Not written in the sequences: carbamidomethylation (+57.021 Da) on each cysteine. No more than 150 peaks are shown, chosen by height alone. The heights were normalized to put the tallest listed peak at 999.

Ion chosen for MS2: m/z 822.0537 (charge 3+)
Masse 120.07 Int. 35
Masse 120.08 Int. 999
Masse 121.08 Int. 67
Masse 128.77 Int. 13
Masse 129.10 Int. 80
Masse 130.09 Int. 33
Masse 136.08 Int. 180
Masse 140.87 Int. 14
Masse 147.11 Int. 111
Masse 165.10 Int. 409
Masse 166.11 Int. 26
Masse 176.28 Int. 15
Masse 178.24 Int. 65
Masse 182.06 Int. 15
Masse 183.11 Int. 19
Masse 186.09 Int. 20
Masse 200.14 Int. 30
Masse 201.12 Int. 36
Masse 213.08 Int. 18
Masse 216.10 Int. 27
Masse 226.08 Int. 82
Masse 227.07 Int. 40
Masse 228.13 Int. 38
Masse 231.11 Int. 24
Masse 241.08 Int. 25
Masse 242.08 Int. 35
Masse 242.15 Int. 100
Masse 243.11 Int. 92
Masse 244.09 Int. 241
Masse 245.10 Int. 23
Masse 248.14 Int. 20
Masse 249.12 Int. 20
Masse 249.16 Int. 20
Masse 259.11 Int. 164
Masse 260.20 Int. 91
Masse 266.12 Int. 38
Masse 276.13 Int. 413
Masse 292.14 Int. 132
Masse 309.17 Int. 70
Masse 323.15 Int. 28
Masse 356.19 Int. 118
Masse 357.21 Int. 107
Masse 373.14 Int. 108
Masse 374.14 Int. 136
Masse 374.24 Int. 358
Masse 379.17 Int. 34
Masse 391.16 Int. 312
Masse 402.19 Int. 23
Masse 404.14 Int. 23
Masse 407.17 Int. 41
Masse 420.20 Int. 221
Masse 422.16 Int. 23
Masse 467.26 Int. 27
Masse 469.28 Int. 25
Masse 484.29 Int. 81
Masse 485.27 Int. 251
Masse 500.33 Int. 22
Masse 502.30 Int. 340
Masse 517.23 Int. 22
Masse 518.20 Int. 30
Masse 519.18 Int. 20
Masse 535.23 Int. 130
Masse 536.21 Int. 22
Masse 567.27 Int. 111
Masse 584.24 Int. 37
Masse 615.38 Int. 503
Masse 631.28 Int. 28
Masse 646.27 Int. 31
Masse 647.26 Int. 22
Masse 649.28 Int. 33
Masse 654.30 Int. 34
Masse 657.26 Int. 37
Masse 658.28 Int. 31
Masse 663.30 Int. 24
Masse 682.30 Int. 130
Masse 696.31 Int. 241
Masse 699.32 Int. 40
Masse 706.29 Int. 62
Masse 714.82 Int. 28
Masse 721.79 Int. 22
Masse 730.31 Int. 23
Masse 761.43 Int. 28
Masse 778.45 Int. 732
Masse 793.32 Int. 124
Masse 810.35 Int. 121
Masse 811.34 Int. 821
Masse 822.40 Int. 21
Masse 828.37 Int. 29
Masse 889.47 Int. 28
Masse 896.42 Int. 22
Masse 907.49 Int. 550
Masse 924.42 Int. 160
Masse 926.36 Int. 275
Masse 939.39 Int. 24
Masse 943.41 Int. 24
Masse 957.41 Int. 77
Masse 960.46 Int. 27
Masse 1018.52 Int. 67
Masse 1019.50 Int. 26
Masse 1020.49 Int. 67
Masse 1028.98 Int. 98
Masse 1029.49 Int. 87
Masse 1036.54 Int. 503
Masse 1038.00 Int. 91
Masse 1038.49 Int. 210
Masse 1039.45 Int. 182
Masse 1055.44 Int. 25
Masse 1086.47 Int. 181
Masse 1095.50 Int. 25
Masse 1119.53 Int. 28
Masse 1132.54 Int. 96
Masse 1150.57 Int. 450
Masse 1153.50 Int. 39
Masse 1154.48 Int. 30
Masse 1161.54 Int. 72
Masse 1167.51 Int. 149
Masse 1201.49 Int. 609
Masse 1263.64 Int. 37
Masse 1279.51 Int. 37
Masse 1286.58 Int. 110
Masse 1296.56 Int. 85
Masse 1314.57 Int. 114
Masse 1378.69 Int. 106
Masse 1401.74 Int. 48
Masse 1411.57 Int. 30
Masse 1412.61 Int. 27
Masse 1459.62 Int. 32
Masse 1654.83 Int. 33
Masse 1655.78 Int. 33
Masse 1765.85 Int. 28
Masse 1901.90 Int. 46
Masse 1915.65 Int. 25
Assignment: FQDPGHQFEDLNEEYLQNLK (confidence 99%)
PTMs: none; Elemental formula: C110H158N28O37; Share of listed intensity explained: 72%; Organism: Trichoplusia ni; Precursor neutral mass: 2463.139 Da
Explained peaks:
120.08 immonium F
121.08 immonium F M+1
129.10 y1-18
130.09 y1-17
136.08 immonium Y
147.11 y1
200.14 internal LN-28
216.10 internal QD-28
228.13 internal LN
242.15 internal LQ
243.11 internal QN
244.09 internal QD
245.10 internal QD M+1
248.14 a2
259.11 b2-17
260.20 y2
266.12 internal HQ
276.13 b2
292.14 internal PGH
323.15 internal GHQ
356.19 internal LQN
357.21 y3-17
373.14 internal NEE
374.14 b3-17
374.24 y3
391.16 b3
404.14 internal EEY-18
407.17 internal DPGH
420.20 internal PGHQ
422.16 internal EEY
469.28 internal LQNL
484.29 y4-18
485.27 y4-17
502.30 y4
535.23 b9-17^2+
567.27 y9-17^2+
615.38 y5
649.28 b11-17^2+
654.30 a6
682.30 b6
696.31 internal PGHQFE
706.29 b12-17^2+
714.82 b12^2+
761.43 y6-17
778.45 y6
793.32 b7-17
810.35 b7
889.47 y7-18
907.49 y7
957.41 b8
960.46 y15^2+
1018.52 y8-18
1019.50 y8-17
1028.98 y17-17^2+
1029.49 y17-17^2+ M+1
1036.54 y8
1086.47 b9
1150.57 y9
1201.49 b10
1263.64 y10
1286.58 a11
1296.56 b11-18
1314.57 b11
1378.69 y11
1411.57 b12-17
1765.85 y14-17
1901.90 y15-18

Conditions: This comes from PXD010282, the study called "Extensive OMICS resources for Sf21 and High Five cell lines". The study's record names Spodoptera frugiperda and Trichoplusia ni. The digest was prepared with trypsin. Fragments with a clear isotope pattern were recalculated as singly charged ions.